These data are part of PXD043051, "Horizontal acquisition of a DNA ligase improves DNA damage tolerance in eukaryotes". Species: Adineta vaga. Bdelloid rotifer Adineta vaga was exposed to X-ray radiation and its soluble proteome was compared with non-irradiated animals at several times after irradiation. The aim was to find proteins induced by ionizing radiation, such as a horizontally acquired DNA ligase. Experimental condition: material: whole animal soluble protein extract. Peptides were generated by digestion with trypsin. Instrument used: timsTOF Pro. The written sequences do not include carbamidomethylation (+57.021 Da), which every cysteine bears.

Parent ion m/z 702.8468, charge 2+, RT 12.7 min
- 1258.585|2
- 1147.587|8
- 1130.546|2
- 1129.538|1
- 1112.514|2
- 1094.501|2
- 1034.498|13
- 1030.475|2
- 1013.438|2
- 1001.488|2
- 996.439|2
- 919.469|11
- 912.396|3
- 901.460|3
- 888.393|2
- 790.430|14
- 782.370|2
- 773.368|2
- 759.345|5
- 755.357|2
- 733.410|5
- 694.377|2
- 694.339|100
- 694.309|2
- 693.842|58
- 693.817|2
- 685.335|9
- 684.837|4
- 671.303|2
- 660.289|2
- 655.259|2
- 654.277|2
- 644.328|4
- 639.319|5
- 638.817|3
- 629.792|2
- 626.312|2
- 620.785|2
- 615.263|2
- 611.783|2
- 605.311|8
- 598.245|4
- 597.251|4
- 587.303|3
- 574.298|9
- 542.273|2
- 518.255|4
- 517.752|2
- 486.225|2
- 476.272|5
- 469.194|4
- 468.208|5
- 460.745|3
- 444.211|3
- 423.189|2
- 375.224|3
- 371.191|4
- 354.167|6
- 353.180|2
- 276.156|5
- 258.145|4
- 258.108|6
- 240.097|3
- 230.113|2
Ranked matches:
1) QELS(+27.99)EGKETVEK 90%
Modifications: formylation on S4; Monoisotopic mass: 1403.6780 Da; Mass error: +0.7 ppm; Explained intensity: 83%; Bond coverage: 11 of 11; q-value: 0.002; Order taken from the database: none
Annotation: [(276.156, "y2 +EK"), (375.224, "y3 +V"), (476.272, "y4 +T"), (605.311, "y5 +E"), (733.410, "y6 +K"), (790.430, "y7 +G"), (919.469, "y8 +E"), (1034.498, "y9 +S(+27.99)"), (517.752, "y9(2+)"), (1147.587, "y10 +L"), (574.298, "y10(2+)"), (638.817, "y11(2+) +E"), (258.108, "b2 +QE"), (371.191, "b3 +L"), (486.225, "b4 +S(+27.99)"), (615.263, "b5 +E"), (1030.475, "b9"), (1129.538, "b10 +V"), (1258.585, "b11 +E"), (629.792, "b11(2+)"), (258.145, "y2-18"), (587.303, "y5-18"), (901.460, "y8-18"), (1130.546, "y10-17"), (240.097, "b2-18"), (353.180, "b3-18"), (354.167, "b3-17"), (468.208, "b4-18"), (469.194, "b4-17"), (597.251, "b5-18"), (654.277, "b6-18"), (655.259, "b6-17"), (782.370, "b7-18"), (912.396, "b8-17"), (1013.438, "b9-17"), (1112.514, "b10-17"), (620.785, "b11-18(2+)"), (230.113, "a2"), (693.842, "prec-18(2+)"), (694.339, "prec-17(2+)"), (444.211, "int EGKE")]